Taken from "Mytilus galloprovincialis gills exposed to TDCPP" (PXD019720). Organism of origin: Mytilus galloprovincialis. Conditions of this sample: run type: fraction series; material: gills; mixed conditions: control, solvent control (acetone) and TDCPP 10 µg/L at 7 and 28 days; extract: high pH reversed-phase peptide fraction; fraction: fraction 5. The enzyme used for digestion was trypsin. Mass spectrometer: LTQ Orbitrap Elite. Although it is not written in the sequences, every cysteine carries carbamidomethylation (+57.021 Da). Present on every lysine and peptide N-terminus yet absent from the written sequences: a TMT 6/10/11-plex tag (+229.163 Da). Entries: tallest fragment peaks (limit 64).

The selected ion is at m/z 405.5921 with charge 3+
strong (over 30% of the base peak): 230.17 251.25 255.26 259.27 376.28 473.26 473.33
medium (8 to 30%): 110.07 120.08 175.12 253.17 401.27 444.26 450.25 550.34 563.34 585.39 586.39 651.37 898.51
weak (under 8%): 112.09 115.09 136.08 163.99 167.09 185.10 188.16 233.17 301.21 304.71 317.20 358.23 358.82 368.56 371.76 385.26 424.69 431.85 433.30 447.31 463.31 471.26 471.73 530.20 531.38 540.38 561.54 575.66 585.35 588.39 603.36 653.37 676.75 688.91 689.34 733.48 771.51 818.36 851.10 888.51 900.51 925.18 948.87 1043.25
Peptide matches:
  AGDIRPK (prob. 0.95)
Formula: C48[13C]8H97N13[15N]2O14 | Monoisotopic mass: 1213.7549 Da | Precursor error: -0.3 ppm | Intensity explained: 26% | Backbone bonds with an ion: 5 of 6 | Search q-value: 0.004 | Measured neutral mass: 1213.754 Da | Stretches of unproven order: I4-R5
Annotated peaks: 376.28 -> y1 +K | 473.33 -> y2 +P | 371.76 -> y4 2+ +IR | 301.21 -> b1 +A | 358.23 -> b2 +G | 473.26 -> b3 +D | 112.09 -> R-NH3 immonium | 230.17 -> whole tag